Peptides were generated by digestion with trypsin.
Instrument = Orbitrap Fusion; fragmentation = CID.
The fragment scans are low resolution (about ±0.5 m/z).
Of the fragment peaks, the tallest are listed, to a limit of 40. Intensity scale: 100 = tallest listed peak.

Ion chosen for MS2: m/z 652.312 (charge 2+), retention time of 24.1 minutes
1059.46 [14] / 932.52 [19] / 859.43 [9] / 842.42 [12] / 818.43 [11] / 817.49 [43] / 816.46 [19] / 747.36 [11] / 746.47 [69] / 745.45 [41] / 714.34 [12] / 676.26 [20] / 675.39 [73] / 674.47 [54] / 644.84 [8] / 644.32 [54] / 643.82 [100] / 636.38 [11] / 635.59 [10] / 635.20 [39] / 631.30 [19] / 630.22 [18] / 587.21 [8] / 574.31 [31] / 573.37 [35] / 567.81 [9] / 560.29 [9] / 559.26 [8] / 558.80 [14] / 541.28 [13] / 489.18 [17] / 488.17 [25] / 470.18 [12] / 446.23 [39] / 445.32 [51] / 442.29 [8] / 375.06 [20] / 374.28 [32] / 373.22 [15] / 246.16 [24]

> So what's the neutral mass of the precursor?
Neutral mass: 1302.609 Da; formula: (m/z − 1.00728) × 2.

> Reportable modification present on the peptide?
No, there is none to report.

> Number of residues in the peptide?
Residue count: 13.

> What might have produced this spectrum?
IGSDDAATQAQAR
Reliability: 99%

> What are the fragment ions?
y2	246.16
b4	373.22
y3	374.28
y4	445.32
b5-H2O	470.18
b5	488.17
b6-H2O	541.28
b6	559.26
y5	573.37
b7	630.22
y6	674.47
y7	745.45
y8	816.46
b9-NH3	842.42
b9	859.43

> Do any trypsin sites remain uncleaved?
The peptide contains none.

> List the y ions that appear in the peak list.
y2, y3, y4, y5, y6, y7 and y8.

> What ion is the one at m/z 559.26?
mz=559.26; ion=b6; description=the first 6 residues (IGSDDA), charge 1+